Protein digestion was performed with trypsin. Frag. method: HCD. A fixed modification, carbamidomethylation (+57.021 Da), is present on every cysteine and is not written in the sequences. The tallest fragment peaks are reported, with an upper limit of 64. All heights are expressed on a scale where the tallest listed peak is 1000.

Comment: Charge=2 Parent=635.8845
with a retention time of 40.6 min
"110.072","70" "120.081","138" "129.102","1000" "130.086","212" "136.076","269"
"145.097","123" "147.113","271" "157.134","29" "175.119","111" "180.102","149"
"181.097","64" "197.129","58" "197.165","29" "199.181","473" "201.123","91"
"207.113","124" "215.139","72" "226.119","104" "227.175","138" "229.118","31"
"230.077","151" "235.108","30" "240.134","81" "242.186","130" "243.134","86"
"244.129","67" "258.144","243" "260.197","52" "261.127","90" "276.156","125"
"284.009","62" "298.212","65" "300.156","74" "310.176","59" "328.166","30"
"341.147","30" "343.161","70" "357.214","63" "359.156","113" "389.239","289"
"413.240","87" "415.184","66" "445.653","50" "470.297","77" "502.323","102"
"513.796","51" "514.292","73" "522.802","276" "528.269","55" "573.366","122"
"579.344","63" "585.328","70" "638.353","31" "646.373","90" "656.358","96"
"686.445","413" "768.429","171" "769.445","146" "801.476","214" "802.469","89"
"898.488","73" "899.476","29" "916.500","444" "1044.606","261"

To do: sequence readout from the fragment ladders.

The precursor has m/z 635.8845 and charge 2+, which gives a neutral mass of 1269.754 Da.

y series, C-terminal residue first, counted from water plus a proton (19.018):
y1 147.113: +128.095 = K
y2 276.156: +129.043 = E
y3 389.239: +113.083 = L/I
y4 502.323: +113.084 = L/I
y5 573.366: +71.043 = A
y6 686.445: +113.079 = L/I
y7 801.476: +115.031 = maybe D
y8 916.500: +115.024 = D
y9 1044.606: +128.106 = K
From the last y ion up to MH+: 226.16 = maybe L/I + L/I

The b ladder begins at 1.007 (a proton) and is read from the N-terminus:
b2 227.175: +226.168 = maybe L/I + L/I
b4 470.297: +243.122 = maybe D + K, or R + S; order not shown
b5 585.328: +115.031 = maybe D
b7 769.445: +184.117 = maybe A + L/I; order not shown

Partial sequence: [226.168]KD[115.031]LALLEK. Each L may be isoleucine.

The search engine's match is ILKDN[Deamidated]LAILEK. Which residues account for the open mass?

The gap of 226.168 is IL, calculated 226.168.
The gap of 115.031 is N[Deamidated], calculated 115.027.
Whole peptide: calculated 1269.754 Da, measured 1269.754.

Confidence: 99%
Peak identities: y1-H2O at 129.102 | y1-NH3 at 130.086 | y1 at 147.113 | a2 at 199.181 | int. N[Deamidated]L-CO at 201.123 | int. LE-CO at 215.139 | b2 at 227.175 | int. N[Deamidated]L at 229.118 | int. LK at 242.186 | int. LE at 243.134 | int. KD at 244.129 | y2-H2O at 258.144 | y2 at 276.156 | int. LAI at 298.212 | int. N[Deamidated]LA at 300.156 | int. LKD at 357.214 | int. KDN[Deamidated] at 359.156 | y3 at 389.239 | int. N[Deamidated]LAI at 413.240 | int. DN[Deamidated]LA at 415.184 | b4 at 470.297 | y4 at 502.323 | y9-H2O^2 at 513.796 | y9-NH3^2 at 514.292 | y9^2 at 522.802 | y5 at 573.366 | y10^2 at 579.344 | b5 at 585.328 | y6 at 686.445 | b7 at 769.445 | y7 at 801.476 | y8-H2O at 898.488 | y8-NH3 at 899.476 | y8 at 916.500 | y9 at 1044.606